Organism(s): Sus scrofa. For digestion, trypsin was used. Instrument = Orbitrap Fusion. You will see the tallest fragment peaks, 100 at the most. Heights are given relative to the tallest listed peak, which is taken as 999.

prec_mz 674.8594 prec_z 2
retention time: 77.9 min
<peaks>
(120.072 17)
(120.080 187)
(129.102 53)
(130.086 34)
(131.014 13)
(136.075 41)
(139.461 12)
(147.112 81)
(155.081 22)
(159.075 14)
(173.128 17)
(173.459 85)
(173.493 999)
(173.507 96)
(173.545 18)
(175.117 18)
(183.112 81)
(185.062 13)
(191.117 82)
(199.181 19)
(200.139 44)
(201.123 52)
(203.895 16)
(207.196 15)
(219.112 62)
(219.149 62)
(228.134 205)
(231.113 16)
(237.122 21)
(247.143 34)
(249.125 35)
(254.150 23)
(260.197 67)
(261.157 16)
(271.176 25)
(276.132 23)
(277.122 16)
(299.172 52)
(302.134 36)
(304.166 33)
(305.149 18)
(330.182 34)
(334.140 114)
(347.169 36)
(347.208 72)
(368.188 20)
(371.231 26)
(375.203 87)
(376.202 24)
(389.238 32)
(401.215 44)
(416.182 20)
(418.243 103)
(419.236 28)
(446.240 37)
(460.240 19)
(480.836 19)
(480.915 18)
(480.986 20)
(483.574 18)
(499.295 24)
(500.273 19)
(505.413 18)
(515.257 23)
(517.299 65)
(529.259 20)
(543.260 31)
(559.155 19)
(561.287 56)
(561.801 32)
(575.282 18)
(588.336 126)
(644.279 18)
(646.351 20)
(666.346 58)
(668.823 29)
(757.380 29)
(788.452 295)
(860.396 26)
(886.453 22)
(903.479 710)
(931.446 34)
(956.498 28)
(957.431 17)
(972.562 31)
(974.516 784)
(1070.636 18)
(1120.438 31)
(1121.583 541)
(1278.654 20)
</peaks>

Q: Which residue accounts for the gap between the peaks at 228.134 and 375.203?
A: The gap equals 147.069 and corresponds to phenylalanine (F), which has a residue mass of 147.068.

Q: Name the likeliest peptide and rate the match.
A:
- AGVFADLSAQELK 99%

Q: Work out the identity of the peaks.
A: y1 147.112 | y2 260.197 | y3 389.238 | y4 517.299 | y5 588.336 | y7 788.452 | y8 903.479 | y9 974.516 | y10 1121.583 | b3 228.134 | b4 375.203 | b5 446.240 | y1-H2O 129.102 | y1-NH3 130.086 | y3-H2O 371.231 | y4-NH3 500.273 | y8-NH3 886.453 | y9-H2O 956.498 | b6-H2O 543.260 | a3 200.139 | a4 347.208 | a5 418.243 | precursor-NH3^2 666.346 | internal SA 159.075 | internal LS-CO 173.128 | internal LS-H2O 183.112 | internal FA-CO 191.117 | internal LS 201.123 | internal FA 219.112 | internal VF-CO 219.149 | internal VF 247.143 | internal GVF 304.166 | internal FAD 334.140 | imm. F 120.080